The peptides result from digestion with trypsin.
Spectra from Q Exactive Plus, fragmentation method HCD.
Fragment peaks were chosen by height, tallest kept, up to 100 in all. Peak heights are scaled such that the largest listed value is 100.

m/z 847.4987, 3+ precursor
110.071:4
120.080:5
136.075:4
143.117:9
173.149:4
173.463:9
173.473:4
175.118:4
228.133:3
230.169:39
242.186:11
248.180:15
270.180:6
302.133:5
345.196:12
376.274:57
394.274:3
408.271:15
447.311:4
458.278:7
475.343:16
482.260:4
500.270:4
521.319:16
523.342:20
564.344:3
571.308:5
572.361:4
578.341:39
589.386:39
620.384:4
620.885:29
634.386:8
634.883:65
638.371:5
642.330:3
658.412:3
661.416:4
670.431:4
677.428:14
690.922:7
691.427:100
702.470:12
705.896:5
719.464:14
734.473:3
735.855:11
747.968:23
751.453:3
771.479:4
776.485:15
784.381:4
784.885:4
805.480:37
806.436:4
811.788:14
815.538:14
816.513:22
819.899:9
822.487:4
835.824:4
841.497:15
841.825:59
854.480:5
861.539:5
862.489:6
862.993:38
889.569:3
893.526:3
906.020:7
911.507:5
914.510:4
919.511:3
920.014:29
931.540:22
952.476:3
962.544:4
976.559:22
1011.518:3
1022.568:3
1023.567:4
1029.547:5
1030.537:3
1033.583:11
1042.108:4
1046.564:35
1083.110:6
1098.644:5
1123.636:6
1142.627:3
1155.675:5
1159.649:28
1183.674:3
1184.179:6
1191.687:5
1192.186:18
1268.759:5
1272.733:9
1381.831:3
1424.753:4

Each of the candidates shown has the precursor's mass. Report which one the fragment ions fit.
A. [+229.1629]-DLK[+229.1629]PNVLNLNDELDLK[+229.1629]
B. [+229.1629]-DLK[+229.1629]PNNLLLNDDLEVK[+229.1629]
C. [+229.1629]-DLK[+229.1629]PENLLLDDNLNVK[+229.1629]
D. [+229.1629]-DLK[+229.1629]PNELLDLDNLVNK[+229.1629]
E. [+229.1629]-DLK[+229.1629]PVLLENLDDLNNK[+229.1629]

C

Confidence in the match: 0.99
Identified fragments: 376.274 [y(1)], 475.343 [y(2)], 589.386 [y(3)], 702.470 [y(4)], 816.513 [y(5)], 931.540 [y(6)], 1046.564 [y(7)], 1159.649 [y(8)], 1272.733 [y(9)], 1042.108 [y(14)^2+], 1098.644 [y(15)^2+], 345.196 [b(1)], 458.278 [b(2)], 815.538 [b(3)], 408.271 [b(3)^2+], 521.319 [b(5)^2+], 1155.675 [b(6)], 578.341 [b(6)^2+], 1268.759 [b(7)], 634.883 [b(7)^2+], 1381.831 [b(8)], 691.427 [b(8)^2+], 747.968 [b(9)^2+], 805.480 [b(10)^2+], 862.993 [b(11)^2+], 920.014 [b(12)^2+], 976.559 [b(13)^2+], 1033.583 [b(14)^2+], 1083.110 [b(15)^2+], 572.361 [y(3)-17], 914.510 [y(6)-17], 1029.547 [y(7)-17], 1142.627 [y(8)-17], 806.436 [y(12)-17^2+], 854.480 [b(11)-17^2+], 911.507 [b(12)-17^2+], 841.497 [precursor-18^3+], 841.825 [precursor-17^3+], 228.133 [internal NL], 230.169 [tag ion]